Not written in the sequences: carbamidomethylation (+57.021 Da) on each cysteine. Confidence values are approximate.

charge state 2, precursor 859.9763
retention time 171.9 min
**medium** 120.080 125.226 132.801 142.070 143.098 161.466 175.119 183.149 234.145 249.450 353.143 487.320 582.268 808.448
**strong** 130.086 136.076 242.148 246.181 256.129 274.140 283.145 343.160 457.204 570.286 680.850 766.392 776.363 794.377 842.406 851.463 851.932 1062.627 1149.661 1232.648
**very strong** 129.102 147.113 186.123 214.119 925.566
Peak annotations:
| m/z | ion |
|---|---|
| 147.113 | y1 |
| 246.181 | y2 |
| 487.320 | y4 |
| 925.566 | y8 |
| 1062.627 | y9 |
| 1149.661 | y10 |
| 214.119 | b2 |
| 343.160 | b3 |
| 457.204 | b4 |
| 570.286 | b5 |
| 794.377 | b7 |
| 680.850 | b12++ |
| 129.102 | y1-H2O |
| 130.086 | y1-NH3 |
| 776.363 | b7-H2O |
| 186.123 | a2 |
| 851.463 | precursor-NH3++ |
| 242.148 | IQ internal |
Top hit: NVENLSHPEVIQIVK - 99%
Mods: none; Calculated monoisotopic mass: 1717.9363 Da; Mass error: +1.0 ppm; Cleavages seen: 10 of 14; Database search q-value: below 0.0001; Source protein: PDZ domain-containing protein (TRIADDRAFT_52081, B3RLQ2); Order not shown by the fragments: N1-V2, P8-I11

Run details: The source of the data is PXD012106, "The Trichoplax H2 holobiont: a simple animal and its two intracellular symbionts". Sample: Trichoplax sp. H2. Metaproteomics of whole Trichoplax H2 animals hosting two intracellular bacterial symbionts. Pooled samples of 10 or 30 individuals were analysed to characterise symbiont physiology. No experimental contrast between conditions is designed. Conditions of this sample: material: whole animals. The proteins were cleaved with trypsin. MS2 spectra: HCD, acquired on Q Exactive.